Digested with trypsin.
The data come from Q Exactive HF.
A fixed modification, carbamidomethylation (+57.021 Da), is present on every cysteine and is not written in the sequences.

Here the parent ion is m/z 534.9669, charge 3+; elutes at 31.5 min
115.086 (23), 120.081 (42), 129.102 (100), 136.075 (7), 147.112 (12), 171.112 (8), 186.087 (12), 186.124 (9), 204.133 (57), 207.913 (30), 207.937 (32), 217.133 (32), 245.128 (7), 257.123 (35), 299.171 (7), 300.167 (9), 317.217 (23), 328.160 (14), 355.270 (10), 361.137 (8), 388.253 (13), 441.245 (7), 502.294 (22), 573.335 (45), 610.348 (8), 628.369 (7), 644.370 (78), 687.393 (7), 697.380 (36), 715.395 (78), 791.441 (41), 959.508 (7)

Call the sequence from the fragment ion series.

The precursor has m/z 534.9669 and charge 3+, which gives a neutral mass of 1601.879 Da.

Beginning at water plus a proton (19.018), read the y ions from the C-terminus:
y1 147.112: +128.094 = K
y2 204.133: +57.021 = G
y3 317.217: +113.084 = L/I
y4 388.253: +71.036 = A
y5 502.294: +114.041 = N
y6 573.335: +71.041 = A
y7 644.370: +71.035 = A
y8 791.441: +147.071 = F
Delta (MH+ - last y): 811.45 = an open gap

b ions, from the N-terminus, starting at a proton (1.007):
b? 355.270: +354.263 = an open gap
b? 628.369: +273.099 = tentatively C(+57.02) + L/I, or S + W, order unknown
b? 715.395: +87.026 = S
b? 959.508: +244.113 = tentatively F + P, or L/I + M, order unknown

Between the cleavages of b 715.395 and y 791.441, by the precursor mass: 97.06 = P

So far the sequence reads [gap 354.263][gap 273.099]SPFAANALGK, with masses in place of the unread parts. L = Leu or Ile.

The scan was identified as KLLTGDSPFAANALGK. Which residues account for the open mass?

354.263 = KLL (calculated 354.263)
273.099 = TGD (calculated 273.096)
Total: 1601.878 Da calculated, 1601.879 Da from the precursor.

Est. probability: 99%
Matched peaks: [(120.081, "immonium F"), (129.102, "y1-H2O"), (147.112, "y1"), (171.112, "internal LG"), (186.087, "internal AN"), (186.124, "y2-H2O"), (204.133, "y2"), (217.133, "internal PF-CO"), (245.128, "internal PF"), (257.123, "internal AAN"), (299.171, "internal NAL"), (317.217, "y3"), (328.160, "internal AANA"), (355.270, "b3"), (361.137, "internal TGDS"), (388.253, "y4"), (502.294, "y5"), (573.335, "y6"), (610.348, "b6-H2O"), (628.369, "b6"), (644.370, "y7"), (697.380, "b7-H2O"), (715.395, "b7"), (791.441, "y8"), (959.508, "b9")]